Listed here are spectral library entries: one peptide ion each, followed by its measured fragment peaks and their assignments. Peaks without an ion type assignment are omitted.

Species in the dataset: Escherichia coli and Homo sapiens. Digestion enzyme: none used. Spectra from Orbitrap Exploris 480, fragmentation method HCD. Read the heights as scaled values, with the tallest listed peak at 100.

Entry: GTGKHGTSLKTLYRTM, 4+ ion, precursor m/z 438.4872
110.071 42 Imm-H
112.087 16 Imm-R-NH3
131.082 30 a2
136.076 35 Imm-Y
159.076 27 b2
407.212 13 y3
420.229 17 b9^2+
531.627 15 y14^3+
570.269 100 y4
635.847 16 y11^2+
683.354 66 y5
704.372 17 y12^2+
704.873 17 y12^2+ isotope
784.403 75 y6
Probability correct: 99%